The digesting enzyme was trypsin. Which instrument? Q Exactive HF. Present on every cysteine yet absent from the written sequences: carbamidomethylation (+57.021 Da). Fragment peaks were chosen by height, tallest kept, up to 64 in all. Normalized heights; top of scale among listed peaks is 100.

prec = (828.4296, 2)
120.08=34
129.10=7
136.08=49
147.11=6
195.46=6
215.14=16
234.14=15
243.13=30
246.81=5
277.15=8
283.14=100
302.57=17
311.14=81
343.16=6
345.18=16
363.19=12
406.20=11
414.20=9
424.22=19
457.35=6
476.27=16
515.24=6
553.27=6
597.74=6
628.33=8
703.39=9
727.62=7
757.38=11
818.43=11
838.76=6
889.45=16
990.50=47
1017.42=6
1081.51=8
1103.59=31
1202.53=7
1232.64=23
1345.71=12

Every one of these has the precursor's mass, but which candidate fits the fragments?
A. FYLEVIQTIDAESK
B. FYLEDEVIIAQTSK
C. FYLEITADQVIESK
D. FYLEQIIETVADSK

Answer: C
Compare the matched b and y ions: 9 for A, 8 for B, 15 for C and 8 for D.

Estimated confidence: 99%
Matched peaks: imm(F) 120.08 | y1-H2O 129.10 | imm(Y) 136.08 | y1 147.11 | internal-IT 215.14 | y2 234.14 | internal-LE 243.13 | internal-YL 277.15 | a2 283.14 | b2 311.14 | internal-DQV 343.16 | y3-H2O 345.18 | y3 363.19 | internal-ADQV 414.20 | b3 424.22 | y4 476.27 | b4 553.27 | y6 703.39 | y7 818.43 | y8 889.45 | y9 990.50 | b9 1081.51 | y10 1103.59 | y11 1232.64 | y12 1345.71